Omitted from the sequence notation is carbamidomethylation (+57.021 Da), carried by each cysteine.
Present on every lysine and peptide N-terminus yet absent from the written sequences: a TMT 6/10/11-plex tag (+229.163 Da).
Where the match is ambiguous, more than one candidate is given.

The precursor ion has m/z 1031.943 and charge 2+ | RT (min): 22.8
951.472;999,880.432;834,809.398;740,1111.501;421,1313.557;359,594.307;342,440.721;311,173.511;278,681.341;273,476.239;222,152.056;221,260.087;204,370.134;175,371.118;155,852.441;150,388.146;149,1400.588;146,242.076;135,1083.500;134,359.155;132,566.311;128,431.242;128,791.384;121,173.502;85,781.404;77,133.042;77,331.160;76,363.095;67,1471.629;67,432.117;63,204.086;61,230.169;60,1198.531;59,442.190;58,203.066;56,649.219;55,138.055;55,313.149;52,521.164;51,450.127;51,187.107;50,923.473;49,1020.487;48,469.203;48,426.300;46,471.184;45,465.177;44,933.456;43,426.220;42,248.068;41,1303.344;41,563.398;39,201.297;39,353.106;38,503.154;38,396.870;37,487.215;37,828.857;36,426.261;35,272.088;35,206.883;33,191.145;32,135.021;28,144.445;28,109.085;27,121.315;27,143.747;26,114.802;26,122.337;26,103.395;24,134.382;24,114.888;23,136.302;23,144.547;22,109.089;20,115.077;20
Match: GGSYSQAACSDSAQGSDVS - very strong, 99%
Calculated monoisotopic mass: 2061.8748 Da
Share of listed intensity explained: 67%
Cleavages seen: 11 of 18
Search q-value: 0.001
Protein match: HLA class I histocompatibility antigen, B alpha chain (HLA-B, P01889)
Location: 341-359
Annotated peaks:
b8+	951.472
b7+	880.432
b6+	809.398
b9+	1111.501
b11+	1313.557
b4+	594.307
b5+	681.341
internal-GSD	260.087
a7+	852.441
internal-QGSD	388.146
b12+	1400.588
internal-GSD-H2O	242.076
a9+	1083.500
internal-GSDV	359.155
a4+	566.311
b3+	431.242
b6-H2O+	791.384
a6+	781.404
imm(C(cam))	133.042
internal-CSD	363.095
b13+	1471.629
whole tag	230.169
b10+	1198.531
internal-SD	203.066
internal-CSDS	450.127
y2-H2O+	187.107
a8+	923.473
b8-H2O+	933.456
internal-CS	248.068

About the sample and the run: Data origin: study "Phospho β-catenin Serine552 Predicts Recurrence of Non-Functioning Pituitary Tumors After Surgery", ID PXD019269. Organism(s): Homo sapiens. Recorded for this sample: material: pituitary tumour tissue; clinical group: non-functioning pituitary tumour; extract: TiO2 phosphopeptide enrichment; tmt channels: non-invasive/non-recurrent (126), invasive (127, 129), recurrent (130); fraction: bRPLC fraction 5. Proteolysis: trypsin. Mass spectrometer: LTQ Orbitrap. Fragmentation method: HCD.